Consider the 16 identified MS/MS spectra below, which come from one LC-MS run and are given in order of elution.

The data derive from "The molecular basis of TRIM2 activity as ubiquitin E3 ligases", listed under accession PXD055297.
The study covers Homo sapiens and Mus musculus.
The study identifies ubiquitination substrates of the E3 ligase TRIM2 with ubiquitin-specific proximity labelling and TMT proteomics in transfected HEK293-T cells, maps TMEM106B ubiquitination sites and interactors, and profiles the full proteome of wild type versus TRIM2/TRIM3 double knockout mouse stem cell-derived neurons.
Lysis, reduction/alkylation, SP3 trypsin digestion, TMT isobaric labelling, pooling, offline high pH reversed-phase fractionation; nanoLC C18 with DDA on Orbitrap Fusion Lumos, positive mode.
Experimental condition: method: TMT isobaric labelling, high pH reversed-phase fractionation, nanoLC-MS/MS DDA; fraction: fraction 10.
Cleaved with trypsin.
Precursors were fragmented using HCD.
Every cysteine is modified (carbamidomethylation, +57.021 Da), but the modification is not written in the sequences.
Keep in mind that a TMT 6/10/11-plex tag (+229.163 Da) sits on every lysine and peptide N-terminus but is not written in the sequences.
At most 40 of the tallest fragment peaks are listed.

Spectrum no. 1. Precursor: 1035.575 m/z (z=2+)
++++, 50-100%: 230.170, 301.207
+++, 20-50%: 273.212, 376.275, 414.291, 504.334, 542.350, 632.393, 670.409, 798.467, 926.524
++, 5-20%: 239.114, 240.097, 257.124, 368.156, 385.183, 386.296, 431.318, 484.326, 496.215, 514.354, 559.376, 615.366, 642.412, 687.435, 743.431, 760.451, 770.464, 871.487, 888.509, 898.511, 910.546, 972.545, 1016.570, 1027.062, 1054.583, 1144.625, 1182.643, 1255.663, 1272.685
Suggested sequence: ALQQQQQQQQQQK
Estimated confidence: very strong
Mods: only the fixed ones | Cleavages seen: 12 of 12 | Protein match: GRB10-interacting GYF protein 2 (Gigyf2, Q6Y7W8) | Position in protein: 975-987
Peaks accounted for: 376.275: y1, 504.334: y2, 632.393: y3, 760.451: y4, 888.509: y5, 1016.570: y6, 1144.625: y7, 1272.685: y8, 301.207: b1, 414.291: b2, 542.350: b3, 670.409: b4, 798.467: b5, 926.524: b6, 1054.583: b7, 1182.643: b8, 615.366: y3-17, 743.431: y4-17, 871.487: y5-17, 1255.663: y8-17, 273.212: a1, 386.296: a2, 514.354: a3, 642.412: a4, 1027.062: prec-17^2, 257.124: int. QQ, 385.183: int. QQQ, 230.170: whole tag

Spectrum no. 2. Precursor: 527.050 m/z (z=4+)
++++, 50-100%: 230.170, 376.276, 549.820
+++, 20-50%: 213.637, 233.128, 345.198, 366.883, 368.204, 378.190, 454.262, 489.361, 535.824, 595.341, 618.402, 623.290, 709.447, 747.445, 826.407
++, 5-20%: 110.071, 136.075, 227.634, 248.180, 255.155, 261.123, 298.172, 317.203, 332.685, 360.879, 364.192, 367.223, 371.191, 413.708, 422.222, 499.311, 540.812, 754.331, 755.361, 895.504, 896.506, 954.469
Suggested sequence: SHTGEKPYEEIK
Estimated confidence: very strong
Mods: only the fixed ones | Cleavages seen: 8 of 11 | Protein match: Zinc finger protein 958 (Zfp958, Q99LG7) | Position in protein: 68-79
Peaks accounted for: 376.276: y1, 489.361: y2, 618.402: y3, 747.445: y4, 317.203: b1, 454.262: b2, 227.634: b2^2, 371.191: b5^2, 549.820: b6^2, 366.883: b6^3, 540.812: b6-18^2, 110.071: H immonium, 136.075: Y immonium, 230.170: whole tag

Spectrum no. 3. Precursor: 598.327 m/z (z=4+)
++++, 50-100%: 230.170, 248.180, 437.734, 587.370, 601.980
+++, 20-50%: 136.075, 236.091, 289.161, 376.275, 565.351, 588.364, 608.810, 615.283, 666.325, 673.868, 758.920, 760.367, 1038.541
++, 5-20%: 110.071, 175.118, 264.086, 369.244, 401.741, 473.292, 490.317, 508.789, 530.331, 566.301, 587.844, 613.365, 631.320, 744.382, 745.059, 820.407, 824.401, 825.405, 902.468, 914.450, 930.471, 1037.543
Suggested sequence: RPFEDGLGDDKDPNK
Estimated confidence: very strong
Mods: only the fixed ones | Cleavages seen: 7 of 14
Peaks accounted for: 376.275: y1, 490.317: y2, 587.370: y3, 530.331: y5^2, 587.844: y6^2, 673.868: y8^2, 758.920: y10^2, 437.734: b5^2, 608.810: b9^2, 666.325: b10^2, 902.468: b12^2, 601.980: b12^3, 473.292: y2-17, 613.365: b3-17, 914.450: b6-17, 230.170: whole tag

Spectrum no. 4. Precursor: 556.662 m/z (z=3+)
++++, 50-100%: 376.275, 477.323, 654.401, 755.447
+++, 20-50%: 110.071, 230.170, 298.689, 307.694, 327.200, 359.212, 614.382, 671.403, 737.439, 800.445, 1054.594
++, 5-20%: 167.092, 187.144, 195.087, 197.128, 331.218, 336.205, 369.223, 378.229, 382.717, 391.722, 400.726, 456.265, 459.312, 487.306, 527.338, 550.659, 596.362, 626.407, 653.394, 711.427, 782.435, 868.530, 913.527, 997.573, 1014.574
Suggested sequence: EPVVTLEGHTK
Estimated confidence: very strong
Mods: only the fixed ones | Cleavages seen: 9 of 10 | Protein match: Coronin-1A (CORO1A, P31146) | Position in protein: 122-132
Peaks accounted for: 376.275: y1, 477.323: y2, 614.382: y3, 307.694: y3^2, 671.403: y4, 336.205: y4^2, 800.445: y5, 400.726: y5^2, 913.527: y6, 1014.574: y7, 359.212: b1, 456.265: b2, 654.401: b4, 755.447: b5, 868.530: b6, 997.573: b7, 1054.594: b8, 459.312: y2-18, 298.689: y3-18^2, 653.394: y4-18, 327.200: y4-18^2, 782.435: y5-18, 391.722: y5-18^2, 737.439: b5-18, 331.218: a1, 527.338: a3, 626.407: a4, 550.659: prec-18^3, 167.092: int. GH-28, 195.087: int. GH, 197.128: int. PV, 110.071: H immonium, 230.170: whole tag

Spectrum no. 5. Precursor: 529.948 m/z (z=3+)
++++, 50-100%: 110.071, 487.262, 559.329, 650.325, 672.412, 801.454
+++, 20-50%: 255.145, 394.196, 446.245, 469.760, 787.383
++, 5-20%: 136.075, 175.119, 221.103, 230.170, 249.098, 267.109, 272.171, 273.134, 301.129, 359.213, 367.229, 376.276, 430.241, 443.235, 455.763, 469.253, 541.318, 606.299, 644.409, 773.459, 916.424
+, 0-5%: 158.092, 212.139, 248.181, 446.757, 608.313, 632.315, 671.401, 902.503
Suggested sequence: ESLLEHYGGTPR
Estimated confidence: very strong
Mods: only the fixed ones | Cleavages seen: 11 of 11
Peaks accounted for: 175.119: y1, 272.171: y2, 430.241: y4, 487.262: y5, 650.325: y6, 787.383: y7, 394.196: y7^2, 916.424: y8, 359.213: b1, 446.245: b2, 559.329: b3, 672.412: b4, 801.454: b5, 469.760: b6^2, 608.313: b9^2, 158.092: y1-17, 255.145: y2-17, 469.253: y5-18, 632.315: y6-18, 541.318: b3-18, 773.459: a5, 249.098: int. EH-18, 267.109: int. EH, 273.134: int. HY-28, 301.129: int. HY, 110.071: H immonium, 136.075: Y immonium, 230.170: whole tag

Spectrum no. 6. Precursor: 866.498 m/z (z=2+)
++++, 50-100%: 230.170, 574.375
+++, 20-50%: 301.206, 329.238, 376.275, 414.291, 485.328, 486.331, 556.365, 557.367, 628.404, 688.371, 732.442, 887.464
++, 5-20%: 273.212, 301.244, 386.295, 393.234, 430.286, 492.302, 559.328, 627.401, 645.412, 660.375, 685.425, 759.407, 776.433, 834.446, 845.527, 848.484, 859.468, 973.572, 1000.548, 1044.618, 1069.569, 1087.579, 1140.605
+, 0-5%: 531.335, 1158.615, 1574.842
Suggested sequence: VTEEAQISAPTK
Estimated confidence: very strong
Mods: only the fixed ones | Cleavages seen: 10 of 11 | Protein match: Collagen alpha-1(XI) chain (Col11a1, Q61245) | Position in protein: 75-86
Peaks accounted for: 376.275: y1, 574.375: y3, 645.412: y4, 732.442: y5, 845.527: y6, 1044.618: y8, 329.238: b1, 430.286: b2, 559.328: b3, 688.371: b4, 759.407: b5, 887.464: b6, 1000.548: b7, 1087.579: b8, 1158.615: b9, 556.365: y3-18, 627.401: y4-18, 1069.569: b8-18, 1140.605: b9-18, 301.244: a1, 531.335: a3, 660.375: a4, 859.468: a6, 230.170: whole tag

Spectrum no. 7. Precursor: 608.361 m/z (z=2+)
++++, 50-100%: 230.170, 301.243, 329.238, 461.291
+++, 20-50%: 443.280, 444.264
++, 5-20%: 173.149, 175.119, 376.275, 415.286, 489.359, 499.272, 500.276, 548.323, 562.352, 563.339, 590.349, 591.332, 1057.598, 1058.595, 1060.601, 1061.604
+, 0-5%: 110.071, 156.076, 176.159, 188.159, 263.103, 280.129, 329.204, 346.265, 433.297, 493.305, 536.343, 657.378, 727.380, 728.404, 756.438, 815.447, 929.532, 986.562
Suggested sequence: QLQESLLR
Estimated confidence: strong
Mods: only the fixed ones | Cleavages seen: 3 of 7
Peaks accounted for: 175.119: y1, 728.404: b4, 815.447: b5, 230.170: whole tag

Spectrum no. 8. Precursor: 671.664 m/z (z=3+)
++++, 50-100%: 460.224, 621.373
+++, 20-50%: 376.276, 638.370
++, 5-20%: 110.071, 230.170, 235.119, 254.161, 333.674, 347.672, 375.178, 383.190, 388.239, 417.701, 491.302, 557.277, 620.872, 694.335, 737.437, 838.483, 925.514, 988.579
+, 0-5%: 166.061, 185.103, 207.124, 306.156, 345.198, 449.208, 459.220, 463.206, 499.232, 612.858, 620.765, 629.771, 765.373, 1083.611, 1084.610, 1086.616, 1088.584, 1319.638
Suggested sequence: DDPHACYSTVFDK
Estimated confidence: very strong
Mods: only the fixed ones | Cleavages seen: 12 of 12 | Protein match: Albumin (ALB, P02769) | Position in protein: 387-399
Peaks accounted for: 376.276: y1, 491.302: y2, 638.370: y3, 737.437: y4, 838.483: y5, 925.514: y6, 1088.584: y7, 1319.638: y9, 345.198: b1, 460.224: b2, 557.277: b3, 694.335: b4, 347.672: b4^2, 765.373: b5, 383.190: b5^2, 463.206: b6^2, 629.771: b9-18^2, 207.124: int. PH-28, 235.119: int. PH, 306.156: int. PHA, 110.071: H immonium, 230.170: whole tag

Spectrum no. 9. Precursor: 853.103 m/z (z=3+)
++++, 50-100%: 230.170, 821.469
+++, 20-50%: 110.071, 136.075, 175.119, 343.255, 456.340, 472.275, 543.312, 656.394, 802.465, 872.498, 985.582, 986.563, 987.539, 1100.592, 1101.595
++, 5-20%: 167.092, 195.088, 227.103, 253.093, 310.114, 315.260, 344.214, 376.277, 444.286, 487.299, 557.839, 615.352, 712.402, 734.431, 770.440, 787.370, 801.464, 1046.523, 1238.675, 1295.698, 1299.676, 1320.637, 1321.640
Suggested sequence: NQALNTDNYGHDLASVQALQR
Estimated confidence: very strong
Mods: only the fixed ones | Cleavages seen: 13 of 20
Peaks accounted for: 175.119: y1, 487.299: y4, 615.352: y5, 801.464: y7, 872.498: y8, 985.582: y9, 1100.592: y10, 344.214: b1, 472.275: b2, 543.312: b3, 656.394: b4, 770.440: b5, 1320.637: b10, 310.114: int. GHD, 110.071: H immonium, 136.075: Y immonium, 230.170: whole tag, 1101.595: y10+i

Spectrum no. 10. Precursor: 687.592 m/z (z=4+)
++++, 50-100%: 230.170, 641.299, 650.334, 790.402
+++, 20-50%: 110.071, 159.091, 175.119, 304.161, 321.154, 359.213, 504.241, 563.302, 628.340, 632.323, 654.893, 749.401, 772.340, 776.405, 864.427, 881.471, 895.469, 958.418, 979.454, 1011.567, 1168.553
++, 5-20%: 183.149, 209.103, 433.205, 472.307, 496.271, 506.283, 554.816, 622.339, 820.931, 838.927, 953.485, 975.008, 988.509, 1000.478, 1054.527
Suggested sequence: EFGSVDDENKPIWMHAEER
Estimated confidence: very strong
Mods: only the fixed ones | Cleavages seen: 16 of 18
Peaks accounted for: 175.119: y1, 304.161: y2, 433.205: y3, 504.241: y4, 641.299: y5, 321.154: y5^2, 772.340: y6, 958.418: y7, 1168.553: y9, 359.213: b1, 506.283: b2, 563.302: b3, 650.334: b4, 749.401: b5, 864.427: b6, 979.454: b7, 790.402: b10^2, 838.927: b11^2, 895.469: b12^2, 988.509: b13^2, 632.323: b4-18, 622.339: a4, 209.103: int. HA, 472.307: int. NK, 110.071: H immonium, 159.091: W immonium, 230.170: whole tag

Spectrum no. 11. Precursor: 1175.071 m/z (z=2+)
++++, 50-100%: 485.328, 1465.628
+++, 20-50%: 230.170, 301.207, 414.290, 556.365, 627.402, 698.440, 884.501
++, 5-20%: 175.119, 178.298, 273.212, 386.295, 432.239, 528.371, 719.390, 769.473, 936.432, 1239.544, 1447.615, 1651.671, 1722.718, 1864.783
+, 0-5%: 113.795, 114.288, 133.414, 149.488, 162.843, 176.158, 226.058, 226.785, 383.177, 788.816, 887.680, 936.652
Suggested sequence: ALAAAAADPESSESGCSLAWR
Estimated confidence: very strong
Mods: only the fixed ones | Cleavages seen: 12 of 20
Peaks accounted for: 175.119: y1, 432.239: y3, 936.432: y8, 1239.544: y11, 1465.628: y13, 1722.718: y16, 1864.783: y18, 301.207: b1, 414.290: b2, 485.328: b3, 556.365: b4, 627.402: b5, 698.440: b6, 769.473: b7, 884.501: b8, 1447.615: y13-18, 273.212: a1, 386.295: a2, 528.371: a4, 230.170: whole tag

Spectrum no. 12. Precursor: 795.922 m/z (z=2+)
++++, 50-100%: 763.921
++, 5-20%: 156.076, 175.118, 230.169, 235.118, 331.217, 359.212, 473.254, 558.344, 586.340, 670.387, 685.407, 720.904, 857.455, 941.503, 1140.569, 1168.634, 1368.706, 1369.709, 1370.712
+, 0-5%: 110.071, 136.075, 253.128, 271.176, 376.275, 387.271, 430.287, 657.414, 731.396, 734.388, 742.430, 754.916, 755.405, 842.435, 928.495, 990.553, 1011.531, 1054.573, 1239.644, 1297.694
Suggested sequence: ENIVGDAM(ox)EVLR
Estimated confidence: very strong
Mods: oxidation on M8 | Cleavages seen: 9 of 11
Peaks accounted for: 175.118: y1, 387.271: y3, 734.388: y6, 359.212: b1, 473.254: b2, 586.340: b3, 685.407: b4, 742.430: b5, 857.455: b6, 928.495: b7, 271.176: y2-17, 670.387: y6-64, 842.435: y8-64, 941.503: y9-64, 1168.634: y11-64, 1011.531: b8-64, 1140.569: b9-64, 1239.644: b10-64, 331.217: a1, 558.344: a3, 657.414: a4, 763.921: prec-64^2, 230.169: whole tag

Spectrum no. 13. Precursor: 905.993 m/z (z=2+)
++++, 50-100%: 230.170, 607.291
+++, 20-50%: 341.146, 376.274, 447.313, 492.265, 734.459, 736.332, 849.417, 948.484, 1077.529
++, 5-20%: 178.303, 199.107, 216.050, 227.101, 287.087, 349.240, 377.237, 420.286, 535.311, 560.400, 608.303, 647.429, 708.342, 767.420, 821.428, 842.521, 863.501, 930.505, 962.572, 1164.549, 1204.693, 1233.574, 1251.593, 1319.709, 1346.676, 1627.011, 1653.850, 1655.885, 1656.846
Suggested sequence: FDDELVESSLAK
Estimated confidence: very strong
Mods: only the fixed ones | Cleavages seen: 11 of 11
Peaks accounted for: 376.274: y1, 447.313: y2, 560.400: y3, 647.429: y4, 734.459: y5, 863.501: y6, 962.572: y7, 1204.693: y9, 1319.709: y10, 377.237: b1, 492.265: b2, 607.291: b3, 736.332: b4, 849.417: b5, 948.484: b6, 1077.529: b7, 1164.549: b8, 1251.593: b9, 1233.574: b9-18, 1346.676: b10-18, 349.240: a1, 708.342: a4, 230.170: whole tag

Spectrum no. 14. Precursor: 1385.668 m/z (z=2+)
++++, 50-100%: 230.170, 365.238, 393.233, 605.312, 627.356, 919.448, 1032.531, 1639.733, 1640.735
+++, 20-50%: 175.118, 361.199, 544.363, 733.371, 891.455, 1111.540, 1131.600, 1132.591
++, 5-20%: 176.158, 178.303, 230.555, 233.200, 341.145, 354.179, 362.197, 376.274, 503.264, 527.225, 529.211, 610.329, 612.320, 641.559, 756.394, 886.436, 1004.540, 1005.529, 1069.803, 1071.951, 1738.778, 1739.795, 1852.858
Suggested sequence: YPDQWIVPGGGMEPEEEPGGAAVR
Estimated confidence: strong
Mods: only the fixed ones | Cleavages seen: 10 of 23
Peaks accounted for: 175.118: y1, 627.356: y7, 756.394: y8, 1111.540: y11, 1639.733: y17, 393.233: b1, 605.312: b3, 733.371: b4, 919.448: b5, 1032.531: b6, 1131.600: b7, 610.329: y7-17, 365.238: a1, 891.455: a5, 1004.540: a6, 341.145: int. PDQ, 354.179: int. PGGAA, 527.225: int. PDQW, 230.170: whole tag, 1640.735: y17+i

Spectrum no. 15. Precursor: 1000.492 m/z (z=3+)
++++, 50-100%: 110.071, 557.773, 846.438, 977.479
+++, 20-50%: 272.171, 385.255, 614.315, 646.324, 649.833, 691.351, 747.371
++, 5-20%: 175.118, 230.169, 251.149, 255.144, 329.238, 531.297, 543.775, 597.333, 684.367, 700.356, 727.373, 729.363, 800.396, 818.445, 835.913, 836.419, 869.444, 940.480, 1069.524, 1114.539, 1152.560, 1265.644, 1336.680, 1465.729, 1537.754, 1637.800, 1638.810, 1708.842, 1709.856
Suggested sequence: VSDDTVMHLATAEALM(ox)EAGQSPDLPR
Estimated confidence: very strong
Mods: oxidation on M16 | Cleavages seen: 20 of 25 | Protein match: ADP-ribosylhydrolase ARH1 (Adprh, P54923) | Position in protein: 58-83
Peaks accounted for: 175.118: y1, 272.171: y2, 385.255: y3, 597.333: y5, 684.367: y6, 869.444: y8, 940.480: y9, 1069.524: y10, 329.238: b1, 531.297: b3, 646.324: b4, 747.371: b5, 846.438: b6, 977.479: b7, 1114.539: b8, 557.773: b8^2, 614.315: b9^2, 649.833: b10^2, 700.356: b11^2, 800.396: b13^2, 835.913: b14^2, 255.144: y2-17, 1152.560: y11-64, 1265.644: y12-64, 1336.680: y13-64, 1465.729: y14-64, 1637.800: y16-64, 1708.842: y17-64, 729.363: b5-18, 691.351: b11-18^2, 818.445: a6, 251.149: int. HL, 110.071: H immonium, 230.169: whole tag, 836.419: b14^2+i, 1638.810: y16-64+i, 1709.856: y17-64+i

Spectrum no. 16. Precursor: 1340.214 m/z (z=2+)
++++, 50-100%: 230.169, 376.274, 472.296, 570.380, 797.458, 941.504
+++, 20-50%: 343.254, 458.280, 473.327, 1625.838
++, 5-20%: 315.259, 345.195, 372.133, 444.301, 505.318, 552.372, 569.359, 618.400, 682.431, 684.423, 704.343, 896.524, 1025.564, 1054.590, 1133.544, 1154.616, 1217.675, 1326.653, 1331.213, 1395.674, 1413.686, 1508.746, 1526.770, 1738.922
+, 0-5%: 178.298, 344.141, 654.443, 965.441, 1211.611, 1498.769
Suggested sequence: IEPIDVEEGDSIVLPCNPPK
Estimated confidence: very strong
Mods: only the fixed ones | Cleavages seen: 16 of 19 | Protein match: Neural cell adhesion molecule L1-like protein (Chl1, P70232) | Position in protein: 138-157
Peaks accounted for: 376.274: y1, 473.327: y2, 570.380: y3, 684.423: y4, 941.504: y6, 1054.590: y7, 343.254: b1, 472.296: b2, 682.431: b4, 797.458: b5, 896.524: b6, 1025.564: b7, 1154.616: b8, 1326.653: b10, 1413.686: b11, 1526.770: b12, 1625.838: b13, 1738.922: b14, 552.372: y3-18, 1395.674: b11-18, 1508.746: b12-18, 315.259: a1, 444.301: a2, 1498.769: a12, 1331.213: prec-18^2, 344.141: int. DVE, 372.133: int. PCN, 230.169: whole tag